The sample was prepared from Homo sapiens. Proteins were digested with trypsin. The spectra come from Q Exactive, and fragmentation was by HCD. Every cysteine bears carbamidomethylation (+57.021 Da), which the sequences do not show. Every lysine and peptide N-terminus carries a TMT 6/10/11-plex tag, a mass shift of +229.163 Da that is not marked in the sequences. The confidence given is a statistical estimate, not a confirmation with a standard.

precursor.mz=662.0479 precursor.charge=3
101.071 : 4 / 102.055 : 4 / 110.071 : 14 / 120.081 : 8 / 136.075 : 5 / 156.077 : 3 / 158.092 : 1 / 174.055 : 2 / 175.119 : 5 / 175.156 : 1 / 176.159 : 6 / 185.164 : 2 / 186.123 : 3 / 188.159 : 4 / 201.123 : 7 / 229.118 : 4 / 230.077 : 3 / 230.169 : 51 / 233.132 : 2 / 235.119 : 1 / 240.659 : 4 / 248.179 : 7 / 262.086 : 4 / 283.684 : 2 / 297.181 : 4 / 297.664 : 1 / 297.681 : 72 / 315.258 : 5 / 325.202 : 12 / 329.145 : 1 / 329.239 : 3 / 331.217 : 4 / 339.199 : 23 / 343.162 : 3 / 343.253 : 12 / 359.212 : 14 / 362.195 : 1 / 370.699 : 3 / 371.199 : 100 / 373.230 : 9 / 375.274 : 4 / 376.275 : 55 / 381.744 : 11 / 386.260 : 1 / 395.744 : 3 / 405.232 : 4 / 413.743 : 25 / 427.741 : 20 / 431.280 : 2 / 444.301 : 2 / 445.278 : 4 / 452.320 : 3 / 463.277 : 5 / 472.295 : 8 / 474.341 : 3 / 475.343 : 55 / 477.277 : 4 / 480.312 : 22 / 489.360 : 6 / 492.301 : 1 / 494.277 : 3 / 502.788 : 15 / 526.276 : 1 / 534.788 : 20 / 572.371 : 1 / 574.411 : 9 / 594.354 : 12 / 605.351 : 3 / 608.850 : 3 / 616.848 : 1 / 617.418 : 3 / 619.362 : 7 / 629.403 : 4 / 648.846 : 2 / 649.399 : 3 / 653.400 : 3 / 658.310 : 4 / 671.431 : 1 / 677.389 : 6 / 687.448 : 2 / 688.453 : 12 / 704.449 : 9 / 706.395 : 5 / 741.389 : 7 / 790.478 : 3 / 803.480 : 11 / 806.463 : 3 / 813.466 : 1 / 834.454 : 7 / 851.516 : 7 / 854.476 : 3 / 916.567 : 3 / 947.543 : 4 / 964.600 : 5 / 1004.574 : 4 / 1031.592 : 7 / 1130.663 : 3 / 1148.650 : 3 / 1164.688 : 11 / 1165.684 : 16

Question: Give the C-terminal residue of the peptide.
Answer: It is lysine (K).

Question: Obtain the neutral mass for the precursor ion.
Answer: 1983.122 Da [(m/z − 1.00728) × 3].

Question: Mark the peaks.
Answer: y1 +K (376.275); y2 +V (475.343); y3 +V (574.411); y4 +N (688.453); y5 +D (803.480); y6 +L (916.567); y7 +D (1031.592); y8 +V (1130.663); b1 +L (343.253); b2 +H (480.312); b2 2+ (240.659); b3 +N (594.354); b3 2+ (297.681); b4 +M[+15.9949] (741.389); b4 2+ (371.199); b5 +I (854.476); b5 2+ (427.741); b6 2+ +V (477.277); b7 2+ +D (534.788); b9 2+ +LD (648.846); y4-NH3 (671.431); b4-CH4SO (677.389); b4-H2O 2+ (362.195); b5-CH4SO (790.478); b7-CH4SO (1004.574); b7-NH3 2+ (526.276); a1 (315.258); a2 (452.320); internal-DL-CO (201.123); internal-DL (229.118); internal-DN (230.077); internal-NM[+15.9949] (262.086); internal-DNV (329.145); internal-LDN (343.162); immonium H (110.071); intact tag (230.169)

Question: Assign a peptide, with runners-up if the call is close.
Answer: LHNM[+15.9949]IVDLDNVVK
Conf.: confident